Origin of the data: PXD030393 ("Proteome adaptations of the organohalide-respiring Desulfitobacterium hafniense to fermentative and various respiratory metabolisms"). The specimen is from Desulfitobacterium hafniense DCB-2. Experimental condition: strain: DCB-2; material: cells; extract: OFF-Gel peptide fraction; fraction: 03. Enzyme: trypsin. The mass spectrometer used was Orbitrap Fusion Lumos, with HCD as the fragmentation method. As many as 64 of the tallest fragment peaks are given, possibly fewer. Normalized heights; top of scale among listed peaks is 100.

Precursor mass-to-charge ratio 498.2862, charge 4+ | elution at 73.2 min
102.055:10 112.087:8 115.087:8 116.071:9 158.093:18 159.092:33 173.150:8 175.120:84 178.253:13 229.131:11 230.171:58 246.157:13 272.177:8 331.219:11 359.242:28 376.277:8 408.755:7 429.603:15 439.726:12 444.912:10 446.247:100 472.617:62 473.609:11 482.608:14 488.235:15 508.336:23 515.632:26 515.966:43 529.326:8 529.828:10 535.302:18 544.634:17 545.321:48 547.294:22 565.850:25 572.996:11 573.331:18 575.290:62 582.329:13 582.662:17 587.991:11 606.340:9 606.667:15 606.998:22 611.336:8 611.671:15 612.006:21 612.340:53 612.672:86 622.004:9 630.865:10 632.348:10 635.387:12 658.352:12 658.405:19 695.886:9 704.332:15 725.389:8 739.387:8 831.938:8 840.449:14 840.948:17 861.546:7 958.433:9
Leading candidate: [+229.1629]-TDEERDK[+229.1629]IWLAR (high, 99%)
PTMs: a TMT 6/10/11-plex tag on the N-terminus and a TMT 6/10/11-plex tag on K7; Molecular formula: C82[13C]8H146N22[15N]2O26; Mass error: +5.4 ppm; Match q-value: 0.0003; Measured neutral mass: 1989.116 Da; Order not shown by the fragments: none
Assigned peaks: [(175.120, "y1"), (246.157, "y2"), (359.242, "y3"), (545.321, "y4"), (658.405, "y5"), (508.336, "y6++"), (565.850, "y7++"), (429.603, "y8+++"), (472.617, "y9+++"), (515.632, "y10+++"), (331.219, "b1"), (446.247, "b2"), (575.290, "b3"), (704.332, "b4"), (488.235, "b6++"), (444.912, "b7+++"), (482.608, "b8+++"), (544.634, "b9+++"), (582.329, "b10+++"), (158.093, "y1-NH3"), (229.131, "y2-NH3"), (635.387, "y8-NH3++"), (958.433, "b6-NH3"), (658.352, "b7-NH3++"), (547.294, "a3"), (102.055, "E immonium"), (112.087, "R-NH3 immonium"), (159.092, "W immonium"), (230.171, "intact tag"), (515.966, "y10+++ isotope"), (582.662, "b10+++ isotope")]